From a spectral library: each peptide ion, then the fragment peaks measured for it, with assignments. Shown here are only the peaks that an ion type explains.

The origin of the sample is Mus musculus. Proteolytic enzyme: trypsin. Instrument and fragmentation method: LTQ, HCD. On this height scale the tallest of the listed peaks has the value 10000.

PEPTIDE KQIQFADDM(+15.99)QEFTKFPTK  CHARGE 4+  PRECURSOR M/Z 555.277
130.0863: 1412 "y1-17"; 147.1126: 2927 "y1"
159.0761: 579 "internal AD-28"; 171.1125: 529 "internal PT-28"
187.0710: 670 "internal AD"; 191.1177: 1026 "internal FA-28"
199.1075: 894 "internal PT"; 219.1128: 674 "internal FA"
230.1497: 1163 "y2-18"; 231.0608: 684 "internal DD"
239.1501: 872 "b2-18"; 240.1339: 1366 "b2-17"
242.1494: 1776 "internal QI"; 248.1601: 1868 "y2"
249.6550: 1564 "b4(2+)"; 257.1606: 1147 "b2"
258.1081: 488 "internal QE"; 263.0694: 614 "internal DM(+15.99)"
276.1006: 643 "internal M(+15.99)Q"; 302.0979: 540 "internal ADD"
323.1894: 512 "b5(2+)"; 327.2023: 1005 "y3-18"
334.1394: 586 "internal FAD"; 345.2127: 10000 "y3"
352.2332: 1036 "b3-18"; 353.2171: 872 "b3-17"
359.2074: 449 "internal FTK-18"; 370.2088: 815 "internal QIQ"
370.2444: 3459 "b3"; 377.2179: 464 "internal FTK"
378.0961: 1292 "internal DDM(+15.99)"; 389.2171: 491 "internal IQF"
434.7489: 497 "y7(2+)"; 474.2705: 694 "y4-18"
480.2922: 690 "b4-18"; 481.2762: 4248 "b4-17"
490.2658: 454 "y8-18(2+)"; 492.2811: 4412 "y4"
498.3029: 7617 "b4"; 506.1548: 609 "internal DDM(+15.99)Q"
524.2855: 658 "internal FTKF"; 563.3006: 453 "y9(2+)"
604.8176: 1204 "y10-64(2+)"; 617.3760: 461 "a5"
620.3751: 1390 "y5"; 627.3600: 467 "b5-18"
628.3457: 2339 "b5-17"; 636.8175: 1490 "y10(2+)"
645.3710: 5918 "b5"; 662.3306: 1168 "y11-64(2+)"
694.3317: 1581 "y11(2+)"; 719.8452: 2155 "y12-64(2+)"
721.4232: 2119 "y6"; 742.8386: 1017 "y12-18(2+)"
751.8440: 4199 "y12(2+)"; 755.3641: 1107 "y13-64(2+)"
778.3573: 439 "y13-18(2+)"; 787.3617: 1458 "y13(2+)"
828.9010: 529 "y14-64(2+)"; 860.8955: 476 "y14(2+)"
868.4921: 2859 "y7"; 997.5344: 2306 "y8"
1108.5701: 634 "y9-17"; 1125.5933: 1043 "y9"
Reliability: high